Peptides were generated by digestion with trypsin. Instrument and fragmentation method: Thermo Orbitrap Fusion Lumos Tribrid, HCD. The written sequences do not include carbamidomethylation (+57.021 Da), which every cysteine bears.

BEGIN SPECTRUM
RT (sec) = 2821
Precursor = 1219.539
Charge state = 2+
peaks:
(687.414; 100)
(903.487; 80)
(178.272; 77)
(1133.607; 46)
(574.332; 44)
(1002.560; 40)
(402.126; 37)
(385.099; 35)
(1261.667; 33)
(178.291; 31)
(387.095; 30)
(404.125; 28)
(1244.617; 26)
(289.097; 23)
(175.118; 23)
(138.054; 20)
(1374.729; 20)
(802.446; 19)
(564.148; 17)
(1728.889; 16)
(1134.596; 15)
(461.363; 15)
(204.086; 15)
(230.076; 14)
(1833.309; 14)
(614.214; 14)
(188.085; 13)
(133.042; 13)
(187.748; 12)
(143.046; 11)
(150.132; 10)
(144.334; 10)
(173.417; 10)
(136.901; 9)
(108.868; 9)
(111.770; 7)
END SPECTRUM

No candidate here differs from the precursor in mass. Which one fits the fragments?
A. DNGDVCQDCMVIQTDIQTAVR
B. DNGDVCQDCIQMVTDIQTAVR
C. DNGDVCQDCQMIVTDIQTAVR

Answer: B

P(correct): 0.99
Ions assigned: 133.042 -> immonium C(cam), 175.118 -> y1, 230.076 -> b2, 289.097 -> internal CQ, 385.099 -> b4-NH3, 402.126 -> b4, 404.125 -> internal CQD, 574.332 -> y5, 687.414 -> y6, 802.446 -> y7, 903.487 -> y8, 1002.560 -> y9, 1133.607 -> y10, 1244.617 -> y11-NH3, 1261.667 -> y11, 1374.729 -> y12